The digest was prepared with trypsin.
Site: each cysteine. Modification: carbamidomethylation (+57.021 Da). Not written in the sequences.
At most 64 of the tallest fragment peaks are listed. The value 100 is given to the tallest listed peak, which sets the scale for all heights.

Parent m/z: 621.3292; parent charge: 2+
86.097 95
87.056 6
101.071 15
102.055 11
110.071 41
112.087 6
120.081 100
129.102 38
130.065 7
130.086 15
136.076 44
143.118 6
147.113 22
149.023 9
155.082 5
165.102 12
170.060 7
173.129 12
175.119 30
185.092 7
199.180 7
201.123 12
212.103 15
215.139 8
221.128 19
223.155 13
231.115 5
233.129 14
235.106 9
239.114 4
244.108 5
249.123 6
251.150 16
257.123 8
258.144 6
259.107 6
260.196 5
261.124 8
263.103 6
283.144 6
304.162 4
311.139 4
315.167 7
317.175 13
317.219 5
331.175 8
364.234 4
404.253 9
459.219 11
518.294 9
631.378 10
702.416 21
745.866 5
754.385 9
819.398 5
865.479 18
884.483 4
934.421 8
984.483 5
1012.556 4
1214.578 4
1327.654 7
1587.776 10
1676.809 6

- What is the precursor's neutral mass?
  1240.644 Da, found by subtracting 1.00728 from the m/z and multiplying the difference by 2.

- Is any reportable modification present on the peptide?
  None.

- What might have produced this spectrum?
  GATFYALNSGLK - firm, 99%

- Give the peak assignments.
  86.097 = imm(L/I), 87.056 = imm(N), 101.071 = a2, 120.081 = imm(F), 129.102 = y1-H2O, 130.086 = y1-NH3, 136.076 = imm(Y), 147.113 = y1, 212.103 = b3-H2O, 221.128 = internal-TF-CO, 231.115 = internal-TF-H2O, 235.106 = internal-YA, 249.123 = internal-TF, 258.144 = internal-SGL, 260.196 = y2, 283.144 = internal-FY-CO, 311.139 = internal-FY, 315.167 = internal-LNS, 317.219 = y3, 404.253 = y4, 518.294 = y5, 631.378 = y6, 702.416 = y7, 865.479 = y8, 1012.556 = y9

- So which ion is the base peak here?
  The ion at m/z 120.081 is imm(F), corresponding to the immonium ion of phenylalanine.

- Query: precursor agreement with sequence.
  Computed m/z 621.3299, giving -1.1 ppm error.

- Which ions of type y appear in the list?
  y1, y2, y3, y4, y5, y6, y7, y8 and y9.

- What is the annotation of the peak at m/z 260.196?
  The ion y2 gives the peak at m/z 260.196; it corresponds to the last 2 residues (LK), charge 1+.